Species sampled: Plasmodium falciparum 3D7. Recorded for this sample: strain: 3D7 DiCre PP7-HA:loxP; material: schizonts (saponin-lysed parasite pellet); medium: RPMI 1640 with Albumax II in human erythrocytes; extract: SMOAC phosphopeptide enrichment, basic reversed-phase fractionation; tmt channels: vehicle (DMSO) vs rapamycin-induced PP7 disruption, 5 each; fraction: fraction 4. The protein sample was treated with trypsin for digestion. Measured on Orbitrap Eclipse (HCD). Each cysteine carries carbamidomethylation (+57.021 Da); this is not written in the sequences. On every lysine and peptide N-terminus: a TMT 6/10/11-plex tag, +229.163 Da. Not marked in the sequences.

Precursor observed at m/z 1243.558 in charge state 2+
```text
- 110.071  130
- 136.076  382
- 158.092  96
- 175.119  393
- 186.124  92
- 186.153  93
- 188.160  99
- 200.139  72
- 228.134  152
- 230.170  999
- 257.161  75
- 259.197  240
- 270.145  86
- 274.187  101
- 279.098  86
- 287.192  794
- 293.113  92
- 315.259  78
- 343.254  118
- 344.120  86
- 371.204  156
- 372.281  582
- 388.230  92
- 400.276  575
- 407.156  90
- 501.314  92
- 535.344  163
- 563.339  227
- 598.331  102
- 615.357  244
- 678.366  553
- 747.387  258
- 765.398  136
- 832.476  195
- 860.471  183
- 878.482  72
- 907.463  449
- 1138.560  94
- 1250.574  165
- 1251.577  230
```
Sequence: GLYDSLY(ph)DNNDYENLNVR
Match probability: 75%
Lower-ranked matches: GLYDS(ph)LYDNNDYENLNVR, probability 20%
Localization is not certain.
Source protein: Nucleoporin NUP313, putative (PF3D7_1446500, Q8IL08); Residues: 1866-1883; Observed mass: 2485.101 Da
Assignments (first sequence):
136.076,Y immonium
158.092,y1-NH3
175.119,y1
200.139,int. NL-CO
228.134,int. NL
230.170,tag ion
257.161,y2-NH3
259.197,a1
274.187,y2
279.098,int. YD
287.192,b1
293.113,int. YE
344.120,int. DNN
371.204,y3-NH3
372.281,a2
388.230,y3
400.276,b2
407.156,int. YEN
501.314,y4
535.344,a3
563.339,b3
598.331,y5-NH3
615.357,y5
678.366,b4
747.387,b5-H2O
765.398,b5
860.471,b6-H2O
878.482,b6
907.463,y7
1250.574,y10
1251.577,y10 13C